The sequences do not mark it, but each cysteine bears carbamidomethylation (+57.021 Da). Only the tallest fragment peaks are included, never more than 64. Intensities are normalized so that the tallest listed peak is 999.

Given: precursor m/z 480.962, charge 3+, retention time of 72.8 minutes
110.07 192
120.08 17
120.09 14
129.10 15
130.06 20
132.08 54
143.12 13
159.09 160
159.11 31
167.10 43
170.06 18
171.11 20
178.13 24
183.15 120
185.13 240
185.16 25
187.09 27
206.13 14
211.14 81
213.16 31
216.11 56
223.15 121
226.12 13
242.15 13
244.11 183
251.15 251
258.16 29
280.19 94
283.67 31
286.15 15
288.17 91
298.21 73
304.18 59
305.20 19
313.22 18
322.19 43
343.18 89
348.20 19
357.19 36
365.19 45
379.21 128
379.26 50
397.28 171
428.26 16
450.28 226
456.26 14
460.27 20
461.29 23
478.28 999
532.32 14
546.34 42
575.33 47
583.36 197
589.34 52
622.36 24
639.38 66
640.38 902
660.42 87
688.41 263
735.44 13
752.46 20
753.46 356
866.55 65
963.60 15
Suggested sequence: HLAGVPLIGWVLR(+10) - 99%
Formula: C63[13C]6H111N15[15N]4O14
Calculated monoisotopic mass: 1439.8641 Da
Share of listed intensity explained: 87%
Bond coverage: 11 of 12
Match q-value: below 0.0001
Residues whose order the peaks leave open: H1-L2
Annotated peaks:
110.07 192 H immonium
120.08 17 unknown
120.09 14 unknown
129.10 15 unknown
130.06 20 unknown
132.08 54 unknown
143.12 13 int(IG-28)
159.09 160 W immonium
159.11 31 unknown
167.10 43 unknown
170.06 18 unknown
171.11 20 int(IG)
178.13 24 unknown
183.15 120 int(PL-28)
185.13 240 y(1)
185.16 25 int(VL-28)
187.09 27 unknown
206.13 14 unknown
211.14 81 int(PL)
213.16 31 int(VL)
216.11 56 int(GW-28)
223.15 121 a(2)
226.12 13 unknown
242.15 13 int(LAG)
244.11 183 int(GW)
251.15 251 b(2)
258.16 29 int(WV-28)
280.19 94 unknown
283.67 31 y(4)-17^2
286.15 15 int(WV)
288.17 91 b(6)^2
298.21 73 y(2)
304.18 59 b(3)-18
305.20 19 unknown
313.22 18 unknown
322.19 43 b(3)
343.18 89 int(GWV)
348.20 19 unknown
357.19 36 int(IGW)
365.19 45 unknown
379.21 128 b(4)
379.26 50 unknown
397.28 171 y(3)
428.26 16 unknown
450.28 226 a(5)
456.26 14 int(IGWV)
460.27 20 b(5)-18
461.29 23 unknown
478.28 999 b(5)
532.32 14 unknown
546.34 42 unknown
575.33 47 b(6)
583.36 197 y(4)
589.34 52 unknown
622.36 24 unknown
639.38 66 unknown
640.38 902 y(5)
660.42 87 a(7)
688.41 263 b(7)
735.44 13 unknown
752.46 20 unknown
753.46 356 y(6)
866.55 65 y(7)
963.60 15 y(8)

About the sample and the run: Organism(s): Homo sapiens. Sample conditions: strain: HEK293T; material: nuclear extract pull-down; extract: mononucleosome pull-down, in-gel digest; bait: H2AK119ub1 mononucleosome and unmodified H2A mononucleosome mixed. Digestion: trypsin. Fragmentation by HCD; spectra measured on Q Exactive.